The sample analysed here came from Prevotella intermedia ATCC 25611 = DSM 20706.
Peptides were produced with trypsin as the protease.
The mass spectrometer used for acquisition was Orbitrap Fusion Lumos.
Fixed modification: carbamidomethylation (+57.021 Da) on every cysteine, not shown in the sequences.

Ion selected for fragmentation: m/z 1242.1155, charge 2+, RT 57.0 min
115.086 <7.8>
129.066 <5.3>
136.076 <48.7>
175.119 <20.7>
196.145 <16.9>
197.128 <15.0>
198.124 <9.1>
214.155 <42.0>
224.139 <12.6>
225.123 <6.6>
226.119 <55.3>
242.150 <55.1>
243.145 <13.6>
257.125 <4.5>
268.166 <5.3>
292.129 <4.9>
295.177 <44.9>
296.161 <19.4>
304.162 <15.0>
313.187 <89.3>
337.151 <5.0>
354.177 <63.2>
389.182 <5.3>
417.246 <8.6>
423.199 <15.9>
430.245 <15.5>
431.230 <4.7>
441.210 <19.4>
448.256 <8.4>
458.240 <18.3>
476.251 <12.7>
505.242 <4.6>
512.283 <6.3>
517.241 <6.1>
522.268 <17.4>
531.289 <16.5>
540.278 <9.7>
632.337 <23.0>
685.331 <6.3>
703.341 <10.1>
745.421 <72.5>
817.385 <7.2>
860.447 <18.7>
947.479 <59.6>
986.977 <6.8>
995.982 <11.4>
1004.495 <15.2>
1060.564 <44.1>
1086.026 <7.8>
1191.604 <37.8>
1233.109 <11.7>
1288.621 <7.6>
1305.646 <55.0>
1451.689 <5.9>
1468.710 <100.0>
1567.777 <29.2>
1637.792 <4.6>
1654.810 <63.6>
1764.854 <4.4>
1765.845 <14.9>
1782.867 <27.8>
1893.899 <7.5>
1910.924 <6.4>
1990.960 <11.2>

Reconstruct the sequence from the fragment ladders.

Charge 2+ and m/z 1242.1155 put the neutral mass of the precursor at 2482.216 Da.

y ions, from the C-terminus, starting at water plus a proton (19.018):
y1 175.119: +156.101 = R
y2 304.162: +129.043 = E
y3 417.246: +113.084 = L/I
y4 531.289: +114.043 = N
y5 632.337: +101.048 = T
y6 745.421: +113.084 = L/I
y7 860.447: +115.026 = D
y8 947.479: +87.032 = S
y9 1060.564: +113.085 = L/I
y10 1191.604: +131.040 = M
y11 1305.646: +114.042 = N
y12 1468.710: +163.064 = Y
y13 1567.777: +99.067 = V
y14 1654.810: +87.033 = S
y15 1782.867: +128.057 = Q
y16 1910.924: +128.057 = Q
Difference between MH+ and the last y ion: 572.30 = residues left unassigned

Beginning at a proton (1.007), read the b ions from the N-terminus:
b2 242.150: +241.143 = a gap that fits L/I + Q (order open)
b3 313.187: +71.037 = A
b4 476.251: +163.064 = Y

Given the precursor mass, the b ion at 476.251 and the y ion at 1910.924 break bonds that are 97.06 apart: P

Sequence with mass gaps: <gap 241.143>AYPQQSVYNMLSDLTNLER. Any L could be I.

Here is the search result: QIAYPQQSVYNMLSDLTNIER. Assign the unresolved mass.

Gap 241.143 -> QI (241.143)
Whole peptide: calculated 2482.216 Da, measured 2482.216.

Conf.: very high, 99%
Fragment matches: 175.12 y1, 304.16 y2, 417.25 y3, 531.29 y4, 632.34 y5, 745.42 y6, 860.45 y7, 947.48 y8, 1060.56 y9, 1191.60 y10, 1305.65 y11, 1468.71 y12, 1567.78 y13, 1654.81 y14, 1782.87 y15, 1910.92 y16, 1004.50 y17^2, 1086.03 y18^2, 242.15 b2, 313.19 b3, 476.25 b4, 1288.62 y11-17, 1451.69 y12-17, 1637.79 y14-17, 1764.85 y15-18, 1765.85 y15-17, 1893.90 y16-17, 1990.96 y17-17, 995.98 y17-17^2, 224.14 b2-18, 225.12 b2-17, 295.18 b3-18, 296.16 b3-17, 458.24 b4-18, 214.16 a2, 448.26 a4, 1233.11 parent-18^2, 198.12 PQ-28 internal, 226.12 PQ internal, 257.13 QQ internal, 354.18 PQQ internal, 389.18 YPQ internal, 441.21 PQQS internal, 517.24 YPQQ internal, 540.28 PQQSV internal, 703.34 PQQSVY internal, 136.08 immonium Y